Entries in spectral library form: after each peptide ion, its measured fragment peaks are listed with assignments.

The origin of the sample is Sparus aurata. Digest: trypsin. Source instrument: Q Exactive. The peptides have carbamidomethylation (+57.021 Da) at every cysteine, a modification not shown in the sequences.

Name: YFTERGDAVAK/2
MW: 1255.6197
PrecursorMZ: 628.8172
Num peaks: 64
101.071 24
101.107 7 immonium K
102.055 9 immonium E
110.071 17
115.086 9
120.080 23 immonium F
129.065 20
129.102 100 y1-H2O
130.086 63 y1-NH3
136.075 81 immonium Y
143.081 12
146.091 9
147.112 93 y1
173.091 7
175.118 20
189.086 6
196.143 10
197.127 16
200.138 19 y2-H2O
201.086 12
201.122 10 y2-NH3
212.102 8
214.117 7
214.154 18
217.081 6
218.149 84 y2
224.138 7
231.096 7 int(TE)
234.144 7
235.118 44
239.112 11
240.096 26
242.148 9 int(AVA)
283.142 41 a2
311.137 10 b2
317.216 7 y3
353.180 8
355.123 8
388.253 17 y4
430.263 12
438.159 8
456.169 7
465.207 6
472.285 22
477.239 7
499.251 14
506.246 8
576.307 7
578.291 12
596.301 34
619.825 21
641.248 25
759.395 13
803.373 17
869.373 43 b7
887.454 14
916.455 13
940.410 56 b8
946.491 20 y9
1011.483 33 a9
1015.511 16
1039.478 48 b9
1082.519 24 a10
1110.515 35 b10
Probability correct: 99%

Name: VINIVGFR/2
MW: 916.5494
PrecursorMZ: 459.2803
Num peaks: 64
69.070 2
70.066 34
72.081 44 immonium V
74.060 3
84.045 6
84.081 11
86.097 100 immonium L/I
87.055 4 immonium N
88.039 2
101.071 3
102.055 3
104.053 7
110.071 9
112.087 2 immonium R-NH3
115.086 1
120.080 17 immonium F
129.102 10 int(VG-CO)
130.086 5
136.075 6
141.101 2
143.117 4
147.112 7
157.097 3 int(VG)
158.092 2 y1-NH3
166.060 2
167.055 3
169.133 3
171.076 1
173.127 2
175.118 11 y1
183.112 5
185.091 2
185.164 32 a2
187.143 2
197.127 2
199.180 2
200.138 5 int(IN-CO)
201.123 3
207.112 1
211.107 2
213.159 11 b2
215.138 1
217.136 1
225.041 3
228.133 7 int(IN)
237.133 2
239.094 3
244.164 3
299.060 2
327.201 5 b3
359.238 4
379.207 4 y3
449.259 3
474.264 3
478.275 9 y4
490.278 2
587.351 2
591.316 3
591.359 3 y5
677.324 2
688.372 2 y6-NH3
704.408 5
705.400 18 y6
818.482 2 y7
Probability correct: 99%

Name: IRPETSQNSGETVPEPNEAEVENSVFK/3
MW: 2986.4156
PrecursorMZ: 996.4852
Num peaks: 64
212.102 20 int(PN)
213.085 9
227.101 24 int(PE)
244.091 9 int(NE)
253.164 16 b2-NH3
270.106 11
270.190 25 b2
282.884 8
294.179 12 y2
296.105 21
324.100 13
324.144 26
341.143 11 int(EPN)
412.181 15 int(PNEA)
442.026 14
507.252 11 b9 2+
527.251 9 b10-NH3 2+
541.223 14 int(PNEAE)
554.216 8
576.234 8
594.322 8 y5
600.283 12 b11 2+
641.802 21 b12-H2O 2+
642.301 34
650.807 20 b12 2+
681.827 51 y12 2+
723.363 12 y6
785.813 14
794.873 45 y14 2+
800.323 9
812.419 18 b7
822.431 17 y7
926.460 14 b8
933.451 19
934.782 8
951.472 19 y8
1013.504 19 b9
1022.505 18 y9
1066.521 10
1070.518 10 b10
1151.549 12 y10
1199.558 10 b11
1201.567 12
1256.580 8
1265.595 10 y11
1266.580 9
1282.592 22 b12-H2O
1299.128 11
1299.626 54
1355.654 10
1362.647 58 y12
1371.677 55 a13
1373.662 13
1399.673 81 b13
1439.623 16
1554.646 11
1571.714 11 y14-NH3
1588.741 100 y14
1625.757 16 b15
1667.735 15
1669.755 10
1768.023 11
1814.809 22
2844.784 10
Probability correct: 90%

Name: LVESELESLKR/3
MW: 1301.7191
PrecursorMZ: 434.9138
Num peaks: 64
98.984 8
101.071 7
102.055 43 immonium E
104.053 11
110.071 29
115.086 7
120.080 43
129.102 49
130.086 17
136.075 29
143.081 13
143.117 17
147.112 28
157.133 10
159.076 7
159.091 12
169.133 12
171.075 12
171.112 11
173.127 9
175.118 46 y1
185.164 100 a2
187.070 6
187.143 7
189.086 14
197.127 22
199.070 17
201.122 22
203.102 7
213.158 20 b2
215.138 22
217.081 19
229.117 11
233.164 8
242.664 9
243.133 11
244.164 9
258.159 11
260.195 8
296.159 8
303.212 10 y2
328.112 15 int(ESE-H2O)
330.164 8 int(SEL)
346.123 8 int(ESE)
373.230 8 y6 2+
385.253 13
416.296 7 y3
428.208 7
428.746 8 y7-H2O 2+
481.267 13 y8 2+
481.582 12
484.322 21
503.327 40 y4
527.777 8
536.782 37 y9-H2O 2+
545.787 18 y9 2+
553.342 9
585.369 11
595.321 9 y10 2+
626.392 11
632.369 46 y5
745.452 31 y6
874.494 13 y7
961.525 18 y8
Probability correct: 99%